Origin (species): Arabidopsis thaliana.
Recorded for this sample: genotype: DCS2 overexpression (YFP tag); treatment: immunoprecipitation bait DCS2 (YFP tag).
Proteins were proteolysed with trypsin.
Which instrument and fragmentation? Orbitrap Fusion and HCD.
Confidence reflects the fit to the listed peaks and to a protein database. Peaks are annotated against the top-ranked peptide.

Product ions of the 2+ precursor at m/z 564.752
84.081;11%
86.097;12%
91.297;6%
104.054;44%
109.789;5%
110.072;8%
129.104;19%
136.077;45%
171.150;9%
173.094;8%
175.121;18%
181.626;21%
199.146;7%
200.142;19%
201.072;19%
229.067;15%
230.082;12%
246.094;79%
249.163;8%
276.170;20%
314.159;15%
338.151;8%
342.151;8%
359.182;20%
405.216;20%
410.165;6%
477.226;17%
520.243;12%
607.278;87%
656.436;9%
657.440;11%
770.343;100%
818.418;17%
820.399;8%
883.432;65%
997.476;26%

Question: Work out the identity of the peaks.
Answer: imm. L/I = 86.10 | imm. M = 104.05 | imm. Y = 136.08 | y1 = 175.12 | b2-NH3 = 229.07 | b2 = 246.09 | y2 = 276.17 | b3-NH3 = 342.15 | b3 = 359.18 | y3 = 405.22 | y4 = 520.24 | y5 = 607.28 | y6 = 770.34 | y7 = 883.43 | y8 = 997.48

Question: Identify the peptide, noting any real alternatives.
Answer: MNLYSDETR [0.99]

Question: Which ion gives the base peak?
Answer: For m/z 770.343, the assignment is y6: the last 6 residues (YSDETR), charge 1+.